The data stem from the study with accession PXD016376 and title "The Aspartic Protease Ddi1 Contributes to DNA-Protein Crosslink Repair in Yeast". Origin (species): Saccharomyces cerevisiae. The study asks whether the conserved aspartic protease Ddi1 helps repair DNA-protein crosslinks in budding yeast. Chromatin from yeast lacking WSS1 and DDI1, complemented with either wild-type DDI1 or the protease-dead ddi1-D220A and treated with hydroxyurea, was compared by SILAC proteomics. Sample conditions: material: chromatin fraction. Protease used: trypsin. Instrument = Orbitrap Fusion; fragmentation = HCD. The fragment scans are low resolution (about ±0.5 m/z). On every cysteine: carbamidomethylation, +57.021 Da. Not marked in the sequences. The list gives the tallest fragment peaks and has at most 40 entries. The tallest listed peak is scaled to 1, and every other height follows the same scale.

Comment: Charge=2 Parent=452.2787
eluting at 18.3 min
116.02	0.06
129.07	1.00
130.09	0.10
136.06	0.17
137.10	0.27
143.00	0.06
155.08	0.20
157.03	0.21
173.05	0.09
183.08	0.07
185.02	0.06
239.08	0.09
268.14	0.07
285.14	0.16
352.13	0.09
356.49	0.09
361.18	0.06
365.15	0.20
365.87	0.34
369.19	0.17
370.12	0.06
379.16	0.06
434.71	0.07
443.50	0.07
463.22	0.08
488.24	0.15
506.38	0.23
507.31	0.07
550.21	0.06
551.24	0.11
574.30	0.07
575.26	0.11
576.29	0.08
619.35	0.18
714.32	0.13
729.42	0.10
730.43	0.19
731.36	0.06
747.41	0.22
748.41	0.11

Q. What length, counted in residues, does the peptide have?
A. Residues: 8.

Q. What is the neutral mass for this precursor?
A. In daltons, 902.543, from (m/z − 1.00728) × 2.

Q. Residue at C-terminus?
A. Lysine [K].

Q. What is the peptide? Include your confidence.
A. GVQIHTLK[Label:13C(6)15N(2)] (99%)

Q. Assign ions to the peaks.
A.
- 129.07: a2
- 137.10: y1-H2O
- 506.38: y4
- 747.41: y6
- 157.03: b2
- 155.08: y1
- 730.43: y6-NH3
- 619.35: y5
- 369.19: y3
- 285.14: b3
- 488.24: y4-H2O
- 748.41: y6+i
- 729.42: y6-H2O
- 352.13: y3-NH3
- 370.12: y3+i

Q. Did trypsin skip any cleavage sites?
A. None present.

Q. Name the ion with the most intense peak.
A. The peak at m/z 129.07 belongs to a2, i.e. the first 2 residues (GV), charge 1+, minus CO.

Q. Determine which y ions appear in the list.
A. y1, y3, y4, y5 and y6.